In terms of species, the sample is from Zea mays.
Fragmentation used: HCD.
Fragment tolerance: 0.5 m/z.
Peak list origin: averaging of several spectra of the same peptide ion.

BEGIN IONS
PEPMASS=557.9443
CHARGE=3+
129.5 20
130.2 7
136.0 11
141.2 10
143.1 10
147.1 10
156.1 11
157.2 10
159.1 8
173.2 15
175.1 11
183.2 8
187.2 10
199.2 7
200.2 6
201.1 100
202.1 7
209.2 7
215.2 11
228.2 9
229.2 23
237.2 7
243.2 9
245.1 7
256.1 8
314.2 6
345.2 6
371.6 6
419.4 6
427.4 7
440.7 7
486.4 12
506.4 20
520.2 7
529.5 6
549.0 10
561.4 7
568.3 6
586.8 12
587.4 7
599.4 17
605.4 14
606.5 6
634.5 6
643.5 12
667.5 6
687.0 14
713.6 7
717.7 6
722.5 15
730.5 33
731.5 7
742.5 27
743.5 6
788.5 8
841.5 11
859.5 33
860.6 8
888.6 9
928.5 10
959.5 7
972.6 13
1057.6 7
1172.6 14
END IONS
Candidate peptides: {"DIASIDESVHVSSNAK": "confident, 99%"}
Mods: none; Backbone bonds with an ion: 12 of 15; Order not shown by the fragments: D1-I2, S13-A15
Fragment assignments:
147.1 y1+ +K
419.4 y4+ +SNA
506.4 y5+ +S
605.4 y6+ +V
742.5 y7+ +H
841.5 y8+ +V
928.5 y9+ +S
1057.6 y10+ +E
529.5 y10++
1172.6 y11+ +D
586.8 y11++
643.5 y12++ +I
687.0 y13++ +S
722.5 y14++ +A
229.2 b2+ +DI
130.2 y1-NH3+
314.2 y3-H2O+
634.5 y12-H2O++
713.6 y14-H2O++
201.1 a2+
606.5 y6+ iso1
743.5 y7+ iso1